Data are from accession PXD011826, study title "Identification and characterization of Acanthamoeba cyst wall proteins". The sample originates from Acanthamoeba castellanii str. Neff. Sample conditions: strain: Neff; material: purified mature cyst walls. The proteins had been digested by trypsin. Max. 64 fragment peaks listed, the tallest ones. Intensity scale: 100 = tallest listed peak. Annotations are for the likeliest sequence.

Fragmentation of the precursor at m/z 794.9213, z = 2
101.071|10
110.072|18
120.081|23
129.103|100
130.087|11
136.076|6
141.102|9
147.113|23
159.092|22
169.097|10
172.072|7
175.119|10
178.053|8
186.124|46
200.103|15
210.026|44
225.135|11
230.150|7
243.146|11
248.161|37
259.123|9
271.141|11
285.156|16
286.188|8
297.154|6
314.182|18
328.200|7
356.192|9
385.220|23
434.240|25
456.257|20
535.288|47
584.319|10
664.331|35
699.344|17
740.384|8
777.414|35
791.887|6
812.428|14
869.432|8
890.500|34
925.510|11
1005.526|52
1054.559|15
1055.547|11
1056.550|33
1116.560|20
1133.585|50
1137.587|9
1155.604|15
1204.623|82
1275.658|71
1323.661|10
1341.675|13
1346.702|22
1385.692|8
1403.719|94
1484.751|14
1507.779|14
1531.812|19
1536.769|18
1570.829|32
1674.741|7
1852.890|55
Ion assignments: y1 +K (147.113) | y2 +T (248.161) | y3 +W (434.240) | y4 +T (535.288) | y5 +E (664.331) | y6 +L (777.414) | y7 +L (890.500) | y8 +D (1005.526) | y9 +Q (1133.585) | y10 +A (1204.623) | y11 +A (1275.658) | y12 +A (1346.702) | y13 +G (1403.719) | y14 +K (1531.812) | b2 +GK (186.124) | b3 +G (243.146) | b4 +A (314.182) | b5 +A (385.220) | b6 +A (456.257) | b7 +Q (584.319) | b8 +D (699.344) | b9 +L (812.428) | b10 +L (925.510) | b11 +E (1054.559) | b12 +T (1155.604) | b13 +W (1341.675) | y1-H2O (129.103) | y1-NH3 (130.087) | y2-H2O (230.150) | y9-NH3 (1116.560) | b2-NH3 (169.097) | b3-H2O (225.135) | b4-NH3 (297.154) | b12-H2O (1137.587) | b13-H2O (1323.661) | a4 (286.188) | AQ internal (200.103) | AAQ internal (271.141) | KGAA internal (328.200) | Q immonium (101.071) | W immonium (159.092)
First choice: GKGAAAQDLLETWTK
Est. probability: 99%
Modifications: none | Elemental formula: C70H113N19O23 | Monoisotopic mass: 1587.8257 Da | Error: +1.5 ppm | Intensity explained: 75% | Bond coverage: 14 of 14 | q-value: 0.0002 | Precursor neutral mass: 1587.828 Da | Residues the ladder does not order: none